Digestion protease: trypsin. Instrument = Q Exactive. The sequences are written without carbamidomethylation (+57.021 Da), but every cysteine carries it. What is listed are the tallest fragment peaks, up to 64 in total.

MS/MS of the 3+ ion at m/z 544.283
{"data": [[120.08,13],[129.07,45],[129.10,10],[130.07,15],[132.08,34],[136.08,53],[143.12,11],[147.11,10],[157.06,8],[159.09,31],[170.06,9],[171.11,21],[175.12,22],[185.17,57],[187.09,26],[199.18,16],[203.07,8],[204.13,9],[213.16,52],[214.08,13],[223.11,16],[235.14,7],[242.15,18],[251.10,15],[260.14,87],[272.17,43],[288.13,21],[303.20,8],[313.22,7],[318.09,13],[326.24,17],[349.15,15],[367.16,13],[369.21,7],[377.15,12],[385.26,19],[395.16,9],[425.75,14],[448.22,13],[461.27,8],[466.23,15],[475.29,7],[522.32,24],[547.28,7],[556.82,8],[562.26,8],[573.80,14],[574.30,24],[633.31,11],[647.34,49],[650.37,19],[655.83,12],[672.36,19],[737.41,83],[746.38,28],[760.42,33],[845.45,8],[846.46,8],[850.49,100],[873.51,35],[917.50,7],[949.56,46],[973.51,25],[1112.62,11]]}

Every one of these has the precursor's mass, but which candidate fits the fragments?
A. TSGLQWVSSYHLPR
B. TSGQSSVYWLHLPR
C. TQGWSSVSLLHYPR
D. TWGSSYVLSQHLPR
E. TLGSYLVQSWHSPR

D
Matched fragment ions of the b and y series: 4 for A, 4 for B, 2 for C, 15 for D and 2 for E.

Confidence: firm, 99%
Peak annotations: y1 (175.12), y2 (272.17), y3 (385.26), y4 (522.32), y5 (650.37), y6 (737.41), y6 2+ (369.21), y7 (850.49), y7 2+ (425.75), y8 (949.56), y8 2+ (475.29), y9 (1112.62), y9 2+ (556.82), y12 2+ (672.36), b2 (288.13), a2 (260.14), int. VL-CO (185.17), int. VL (213.16), int. SY-CO (223.11), int. SY (251.10), int. GSSY (395.16), Y immonium (136.08), W immonium (159.09)